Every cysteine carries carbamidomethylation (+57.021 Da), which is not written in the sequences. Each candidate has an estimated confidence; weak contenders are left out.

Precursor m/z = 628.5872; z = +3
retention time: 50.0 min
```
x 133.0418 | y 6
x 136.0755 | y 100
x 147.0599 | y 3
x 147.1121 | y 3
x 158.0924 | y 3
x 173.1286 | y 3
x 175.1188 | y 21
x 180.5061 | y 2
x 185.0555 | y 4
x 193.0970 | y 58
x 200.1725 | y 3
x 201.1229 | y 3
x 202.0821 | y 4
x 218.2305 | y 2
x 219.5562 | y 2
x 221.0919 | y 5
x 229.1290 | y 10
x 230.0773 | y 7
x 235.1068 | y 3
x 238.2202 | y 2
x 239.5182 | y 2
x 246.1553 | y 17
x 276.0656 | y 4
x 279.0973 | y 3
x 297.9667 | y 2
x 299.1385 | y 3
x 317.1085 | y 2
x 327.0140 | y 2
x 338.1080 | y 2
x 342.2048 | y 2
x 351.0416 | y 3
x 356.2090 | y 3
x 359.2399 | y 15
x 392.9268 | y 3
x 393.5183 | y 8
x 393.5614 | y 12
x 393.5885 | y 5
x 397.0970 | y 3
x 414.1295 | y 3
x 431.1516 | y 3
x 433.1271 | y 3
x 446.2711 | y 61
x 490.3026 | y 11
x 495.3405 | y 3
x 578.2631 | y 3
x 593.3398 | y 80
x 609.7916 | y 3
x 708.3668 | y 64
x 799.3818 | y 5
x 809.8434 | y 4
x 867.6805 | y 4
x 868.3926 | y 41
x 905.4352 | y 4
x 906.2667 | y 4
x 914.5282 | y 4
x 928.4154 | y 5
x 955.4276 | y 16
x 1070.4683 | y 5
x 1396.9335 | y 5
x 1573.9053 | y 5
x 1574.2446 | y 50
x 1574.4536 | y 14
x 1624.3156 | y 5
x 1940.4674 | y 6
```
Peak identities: 175.1188 [y1], 246.1553 [y2], 359.2399 [y3], 446.2711 [y4], 593.3398 [y5], 708.3668 [y6], 868.3926 [y7], 955.4276 [y8], 221.0919 [b2], 158.0924 [y1-17], 229.1290 [y2-17], 193.0970 [a2], 173.1286 [internal SI-28], 201.1229 [internal SI], 202.0821 [internal NS], 230.0773 [internal DN], 235.1068 [internal FS], 276.0656 [internal CD], 279.0973 [internal YD], 317.1085 [internal DNS], 431.1516 [internal DNSN], 133.0418 [imm(C(cam))], 136.0755 [imm(Y)]
Best hit: GYYDNSNDSCDFSIAR (confidence 99%)
Mods: only the fixed ones; Chemical formula: C78H110N22O31S; Error: -1.6 ppm; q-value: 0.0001; Organism: Schistosoma mansoni; Neutral mass: 1882.740 Da

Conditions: Organism(s): Schistosoma mansoni. Sample details: material: esophageal fragment of adult worm; time: adult, 45 days after mouse infection. Protease for the digest: trypsin. The spectra were recorded on Q Exactive HF.